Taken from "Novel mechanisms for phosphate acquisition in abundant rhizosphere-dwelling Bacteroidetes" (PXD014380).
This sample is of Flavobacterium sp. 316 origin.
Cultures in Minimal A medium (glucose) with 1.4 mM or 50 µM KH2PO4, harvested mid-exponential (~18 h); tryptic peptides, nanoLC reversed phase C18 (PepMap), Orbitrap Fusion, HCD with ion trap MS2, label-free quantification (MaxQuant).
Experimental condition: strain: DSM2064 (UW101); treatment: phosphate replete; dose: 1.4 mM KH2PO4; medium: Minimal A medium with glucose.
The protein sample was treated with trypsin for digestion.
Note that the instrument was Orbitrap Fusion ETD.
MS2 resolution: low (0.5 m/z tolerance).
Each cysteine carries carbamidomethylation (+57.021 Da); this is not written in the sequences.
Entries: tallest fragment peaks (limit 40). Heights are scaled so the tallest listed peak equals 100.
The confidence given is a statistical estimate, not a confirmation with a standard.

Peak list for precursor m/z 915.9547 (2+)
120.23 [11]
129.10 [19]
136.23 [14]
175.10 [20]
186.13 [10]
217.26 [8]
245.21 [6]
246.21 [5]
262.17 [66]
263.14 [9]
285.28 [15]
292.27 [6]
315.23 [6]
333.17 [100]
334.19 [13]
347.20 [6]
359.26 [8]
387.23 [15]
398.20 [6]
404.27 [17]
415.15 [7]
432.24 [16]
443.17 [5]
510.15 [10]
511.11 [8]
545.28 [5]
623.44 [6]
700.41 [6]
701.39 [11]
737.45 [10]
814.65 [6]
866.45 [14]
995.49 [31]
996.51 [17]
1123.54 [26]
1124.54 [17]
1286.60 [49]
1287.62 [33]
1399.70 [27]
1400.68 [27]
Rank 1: not identified
Observed mass: 1829.895 Da